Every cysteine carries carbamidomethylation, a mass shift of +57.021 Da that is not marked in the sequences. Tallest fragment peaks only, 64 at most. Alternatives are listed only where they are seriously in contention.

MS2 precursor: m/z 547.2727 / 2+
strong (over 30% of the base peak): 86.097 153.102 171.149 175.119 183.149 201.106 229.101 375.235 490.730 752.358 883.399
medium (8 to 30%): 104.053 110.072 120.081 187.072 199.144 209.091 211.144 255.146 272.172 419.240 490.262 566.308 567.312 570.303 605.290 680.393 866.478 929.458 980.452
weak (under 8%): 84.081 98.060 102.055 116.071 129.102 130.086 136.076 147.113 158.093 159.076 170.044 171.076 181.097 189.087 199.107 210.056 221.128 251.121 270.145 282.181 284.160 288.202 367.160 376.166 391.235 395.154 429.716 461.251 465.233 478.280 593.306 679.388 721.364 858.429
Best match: IPMFDDSLR (confidence 0.99)
PTMs: none
Formula: C48H76N12O15S
Share of listed intensity explained: 63%
Backbone bonds with an ion: 8 of 8
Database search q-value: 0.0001
From protein: Fatty acid synthase (fasn-1, P91871)
Location: 552-560
Organism: Caenorhabditis elegans
Precursor neutral mass: 1092.531 Da
Residues the ladder does not order: none
Peak labels:
ion	m/z
immonium L/I	86.097
immonium M	104.053
immonium F	120.081
y1-NH3	158.093
y1	175.119
a2	183.149
int. PM-CO	201.106
b2	211.144
int. PM	229.101
y2	288.202
y3	375.235
int. PMF	376.166
y4	490.262
y8 2+	490.730
y5	605.290
y6	752.358
y7	883.399
y8	980.452

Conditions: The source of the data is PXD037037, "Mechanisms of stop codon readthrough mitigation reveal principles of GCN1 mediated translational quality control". Species listed for the study: Caenorhabditis elegans and Homo sapiens. Proteolysis: trypsin. Tandem mass spectra were obtained on Q Exactive HF by means of HCD fragmentation.